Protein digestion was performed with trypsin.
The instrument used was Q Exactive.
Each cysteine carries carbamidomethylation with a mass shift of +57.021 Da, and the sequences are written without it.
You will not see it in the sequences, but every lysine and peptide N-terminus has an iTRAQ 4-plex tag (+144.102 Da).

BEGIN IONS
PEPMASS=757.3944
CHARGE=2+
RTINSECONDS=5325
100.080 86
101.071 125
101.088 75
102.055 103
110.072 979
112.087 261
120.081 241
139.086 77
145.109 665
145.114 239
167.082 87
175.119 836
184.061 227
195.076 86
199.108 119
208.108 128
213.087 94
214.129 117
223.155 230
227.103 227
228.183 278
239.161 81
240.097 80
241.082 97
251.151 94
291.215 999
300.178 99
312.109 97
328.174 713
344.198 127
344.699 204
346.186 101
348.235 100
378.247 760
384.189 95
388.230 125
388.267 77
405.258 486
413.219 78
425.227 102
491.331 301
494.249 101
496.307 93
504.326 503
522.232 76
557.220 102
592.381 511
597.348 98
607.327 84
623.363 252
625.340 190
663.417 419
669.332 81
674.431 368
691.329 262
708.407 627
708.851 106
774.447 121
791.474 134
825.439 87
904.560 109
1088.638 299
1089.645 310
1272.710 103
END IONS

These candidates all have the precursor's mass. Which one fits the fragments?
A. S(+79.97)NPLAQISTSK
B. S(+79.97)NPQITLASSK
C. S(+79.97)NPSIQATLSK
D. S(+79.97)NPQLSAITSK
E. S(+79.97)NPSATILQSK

C, peptide S(+79.97)NPSIQATLSK. Matching the b and y ions to the spectrum gives 5 for A, 5 for B, 9 for C, 7 for D and 6 for E.

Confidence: 99%
Explained peaks: {"291.215": "y1", "378.247": "y2", "491.331": "y3", "592.381": "y4", "663.417": "y5", "791.474": "y6", "904.560": "y7", "1088.638": "y9", "312.109": "b1", "774.447": "y6-17", "328.174": "b2-98", "425.227": "b3-98", "625.340": "b5-98", "708.407": "precursor-98^2", "101.071": "imm(Q)", "145.109": "tag ion", "1089.645": "y9 iso1"}